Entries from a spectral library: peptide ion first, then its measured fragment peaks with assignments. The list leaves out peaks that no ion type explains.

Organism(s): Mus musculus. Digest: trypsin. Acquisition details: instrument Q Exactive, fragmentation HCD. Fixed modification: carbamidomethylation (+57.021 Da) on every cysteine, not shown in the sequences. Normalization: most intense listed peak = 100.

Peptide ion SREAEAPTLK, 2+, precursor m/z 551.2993
84.082 47 immonium K-NH3
86.097 69 immonium L/I
129.103 87 y1-H2O
130.087 44 y1-NH3
147.113 100 y1
199.108 15 int PT
260.198 35 y2
371.180 11 b7(2+)
412.699 10 b8-H2O(2+)
421.704 12 b8(2+)
458.298 17 y4
529.337 10 y5
542.295 34 parent-H2O(2+)
573.262 25 b5
644.301 46 b6
814.401 16 a8
824.388 20 b8-H2O
842.401 50 b8
927.485 16 a9
955.481 25 b9
Match confidence: 0.99

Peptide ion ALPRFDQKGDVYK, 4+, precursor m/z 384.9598
120.081 17 immonium F
129.103 70 y1-H2O
130.087 32 y1-NH3
136.076 23 immonium Y
147.113 42 y1
157.134 83 a2
185.129 14 b2
254.162 11 int PR
310.177 14 y2
409.245 12 y3
410.221 20 y7-H2O(2+)
410.716 36 y7-NH3(2+)
419.226 7 y7(2+)
451.571 25 y11(3+)
516.258 100 int PRFD
581.292 32 y5
644.316 17 int PRFDQ
Match confidence: 0.99

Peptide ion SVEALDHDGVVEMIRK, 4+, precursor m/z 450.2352
129.103 13 y1-H2O
147.113 10 y1
159.113 100 a2
187.109 13 b2
200.140 10 y3-NH3(2+)
329.690 8 y5-H2O(2+)
416.300 8 y3
547.343 20 y4
592.318 8 y10(2+)
649.832 8 y11(2+)
676.381 36 y5
775.450 13 y6
931.540 7 y8
Match confidence: 0.99

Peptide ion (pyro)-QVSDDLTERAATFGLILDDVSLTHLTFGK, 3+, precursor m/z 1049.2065
306.145 13 int TFG
351.202 22 y3
452.250 28 y4
502.282 11 y9(2+)
528.194 18 b5
551.816 12 y10(2+)
565.334 16 y5
609.330 12 y11(2+)
626.794 12 b12-H2O(2+)
635.799 16 b12(2+)
666.843 11 y12(2+)
700.327 29 b13-H2O(2+)
702.393 28 y6
723.385 28 y13(2+)
728.838 17 b14-H2O(2+)
737.843 65 b14(2+)
779.927 15 y14(2+)
794.385 18 b15(2+)
803.440 38 y7
916.524 24 y8
1003.556 79 y9
1043.203 11 parent-H2O(3+)
1098.505 14 b10
1102.625 26 y10
1169.543 50 b11
1217.653 36 y11
1252.582 21 b12-H2O
1270.593 38 b12
1314.670 10 y12-H2O
1332.680 97 y12
1347.689 10 b25(2+)
1417.658 29 b13
1427.755 10 y13-H2O
1445.764 96 y13
1474.681 93 b14
1558.850 26 y14
1587.766 100 b15
1700.852 44 b16
2043.998 12 b19
Match confidence: 0.99

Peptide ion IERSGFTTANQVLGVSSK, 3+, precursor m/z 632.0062
143.118 21 int LG-CO
147.113 13 y1
171.113 12 int LG
215.139 16 a2
234.145 13 y2
243.109 12 int NQ
321.177 44 y3
341.220 10 int QVL
400.239 9 y8-H2O(2+)
437.725 22 b8-H2O(2+)
477.268 58 y5
539.274 12 b10(2+)
590.352 100 y6
603.301 28 b11(2+)
689.420 58 y7
690.352 12 b6
773.396 11 b7-H2O
791.407 30 b7
800.452 10 y8-NH3
817.481 17 y8
892.455 23 b8
931.521 32 y9
963.491 33 b9
1002.561 9 y10
1077.533 13 b10
Match confidence: 0.99